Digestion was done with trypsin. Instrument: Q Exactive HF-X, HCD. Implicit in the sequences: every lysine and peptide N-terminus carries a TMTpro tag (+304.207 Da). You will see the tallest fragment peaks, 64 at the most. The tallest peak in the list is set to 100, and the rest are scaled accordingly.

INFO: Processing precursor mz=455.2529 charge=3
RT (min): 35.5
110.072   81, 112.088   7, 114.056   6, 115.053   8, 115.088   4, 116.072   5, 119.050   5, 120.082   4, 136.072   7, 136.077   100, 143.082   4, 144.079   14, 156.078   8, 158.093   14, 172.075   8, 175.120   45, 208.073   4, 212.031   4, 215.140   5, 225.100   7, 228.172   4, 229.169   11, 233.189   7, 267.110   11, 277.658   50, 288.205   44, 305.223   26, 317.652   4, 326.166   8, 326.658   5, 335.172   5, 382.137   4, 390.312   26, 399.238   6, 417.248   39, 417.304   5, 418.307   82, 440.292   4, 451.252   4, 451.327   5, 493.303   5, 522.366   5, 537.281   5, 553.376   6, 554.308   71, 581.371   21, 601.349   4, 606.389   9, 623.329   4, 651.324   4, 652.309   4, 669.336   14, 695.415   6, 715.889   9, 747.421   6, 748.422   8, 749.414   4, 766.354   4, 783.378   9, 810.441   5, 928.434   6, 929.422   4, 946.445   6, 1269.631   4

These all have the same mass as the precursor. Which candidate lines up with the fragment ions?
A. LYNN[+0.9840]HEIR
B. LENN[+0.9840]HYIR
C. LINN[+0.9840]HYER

LYNN[+0.9840]HEIR, candidate A.

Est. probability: 99%
Peak identities:
110.072	immonium H
112.088	immonium R-NH3
136.077	immonium Y
158.093	y1-NH3
175.120	y1
267.110	int HE
277.658	y4(2+)
288.205	y2
326.166	y5-H2O(2+)
326.658	y5-NH3(2+)
335.172	y5(2+)
382.137	int N[+0.9840]HE
399.238	y3-H2O
417.248	y3
537.281	y4-NH3
554.308	y4
581.371	b2
651.324	y5-H2O
652.309	y5-NH3
669.336	y5
695.415	b3
766.354	y6-NH3
783.378	y6
810.441	b4
928.434	y7-H2O
929.422	y7-NH3
946.445	y7